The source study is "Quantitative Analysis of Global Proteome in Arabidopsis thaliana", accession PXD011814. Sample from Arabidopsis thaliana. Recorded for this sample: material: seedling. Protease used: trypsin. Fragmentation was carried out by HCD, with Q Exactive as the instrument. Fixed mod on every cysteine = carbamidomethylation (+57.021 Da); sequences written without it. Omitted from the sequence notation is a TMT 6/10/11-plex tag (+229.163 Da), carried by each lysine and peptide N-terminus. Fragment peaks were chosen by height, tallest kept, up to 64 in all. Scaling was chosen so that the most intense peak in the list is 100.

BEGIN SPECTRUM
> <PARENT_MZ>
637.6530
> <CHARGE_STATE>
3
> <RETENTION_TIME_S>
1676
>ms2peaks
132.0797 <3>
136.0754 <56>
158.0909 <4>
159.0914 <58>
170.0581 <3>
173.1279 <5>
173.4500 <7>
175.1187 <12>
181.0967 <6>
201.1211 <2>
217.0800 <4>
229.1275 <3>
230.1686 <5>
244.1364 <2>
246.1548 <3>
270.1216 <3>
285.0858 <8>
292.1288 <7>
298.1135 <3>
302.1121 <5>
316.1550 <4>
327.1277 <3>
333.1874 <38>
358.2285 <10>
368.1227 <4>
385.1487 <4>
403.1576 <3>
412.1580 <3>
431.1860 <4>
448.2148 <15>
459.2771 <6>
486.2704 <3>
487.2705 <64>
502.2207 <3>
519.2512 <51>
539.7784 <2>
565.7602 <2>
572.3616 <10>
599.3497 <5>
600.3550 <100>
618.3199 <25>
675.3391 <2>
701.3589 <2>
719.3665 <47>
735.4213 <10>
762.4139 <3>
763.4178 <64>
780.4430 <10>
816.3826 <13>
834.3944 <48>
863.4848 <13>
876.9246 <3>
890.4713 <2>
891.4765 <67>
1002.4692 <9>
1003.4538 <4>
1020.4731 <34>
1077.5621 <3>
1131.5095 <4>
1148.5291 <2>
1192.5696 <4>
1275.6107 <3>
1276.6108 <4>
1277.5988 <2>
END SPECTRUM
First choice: QELYQWDTVADSAR - confident, 99%
Mods: only the fixed ones
Formula: C81[13C]4H128N21[15N]O28
Calculated mass: 1909.9373 Da
Precursor mass error: -0.1 ppm
Explained intensity: 91%
Bonds covered: 13 of 13
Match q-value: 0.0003
Measured neutral mass: 1909.937 Da
Peak assignments:
mz,ion
600.3550,b3
891.4765,b5
763.4178,b4
487.2705,b2
159.0914,immonium W
136.0754,immonium Y
519.2512,y5
834.3944,y8
719.3665,y7
333.1874,y3
1020.4731,y9
618.3199,y6
448.2148,y4
863.4848,a5
816.3826,y8-H2O
175.1187,y1
735.4213,a4
358.2285,b1
572.3616,a3
1002.4692,y9-H2O
292.1288,internal-YQ
459.2771,a2
173.1279,internal-TV-CO
302.1121,internal-WD
230.1686,whole tag
158.0909,y1-NH3
1131.5095,y10-NH3
1003.4538,y9-NH3
217.0800,internal-DT
431.1860,y4-NH3
385.1487,internal-WDT-H2O
1276.6108,b8-NH3
403.1576,internal-WDT
502.2207,y5-NH3
229.1275,y2-NH3
1275.6107,b8-H2O
1077.5621,b6
246.1548,y2
565.7602,y10-H2O++
701.3589,y7-H2O
1148.5291,y10
201.1211,internal-TV